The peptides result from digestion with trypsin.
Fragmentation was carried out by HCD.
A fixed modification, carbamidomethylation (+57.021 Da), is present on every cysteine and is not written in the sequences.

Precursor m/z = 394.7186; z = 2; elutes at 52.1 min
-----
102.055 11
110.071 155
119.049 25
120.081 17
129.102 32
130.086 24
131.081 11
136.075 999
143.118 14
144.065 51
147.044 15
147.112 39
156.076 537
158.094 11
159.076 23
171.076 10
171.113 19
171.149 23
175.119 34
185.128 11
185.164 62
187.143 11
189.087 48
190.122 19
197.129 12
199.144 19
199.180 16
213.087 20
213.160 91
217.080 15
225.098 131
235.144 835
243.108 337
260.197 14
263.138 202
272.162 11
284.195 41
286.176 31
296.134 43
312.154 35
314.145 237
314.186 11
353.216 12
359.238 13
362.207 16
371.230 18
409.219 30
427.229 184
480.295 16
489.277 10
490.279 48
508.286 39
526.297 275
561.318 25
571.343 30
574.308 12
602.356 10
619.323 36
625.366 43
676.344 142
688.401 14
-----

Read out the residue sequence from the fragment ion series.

Precursor m/z 394.7186, charge 2+, neutral mass 787.423 Da.

y ladder (C-terminus first), start = water + proton (19.018):
y1 156.076: +137.058 = H
y2 243.108: +87.032 = S
y3 314.145: +71.037 = A
y4 427.229: +113.084 = L/I
y5 526.297: +99.068 = V
y6 625.366: +99.069 = V
Difference between MH+ and the last y ion: 163.06 = Y

b series from the N-terminal end, starting value H+ (1.007):
b2 263.138: +262.131 = perhaps V + Y (order unknown)
b3 362.207: +99.069 = V

Match: YVVLASH, calculated mass 787.423 Da. Telling L from I takes more than these masses.

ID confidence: firm, 99%
Annotated peaks: imm(H) at 110.071, int AS-CO at 131.081, imm(Y) at 136.075, y1 at 156.076, int AS at 159.076, int VV-CO at 171.149, int LA at 185.128, int VL-CO at 185.164, int VV at 199.144, int VL at 213.160, y2-H2O at 225.098, a2 at 235.144, y2 at 243.108, b2 at 263.138, int LAS at 272.162, int VLA at 284.195, y3-H2O at 296.134, y3 at 314.145, b3 at 362.207, int VLAS at 371.230, y4-H2O at 409.219, y4 at 427.229, y5-H2O at 508.286, y5 at 526.297, y6 at 625.366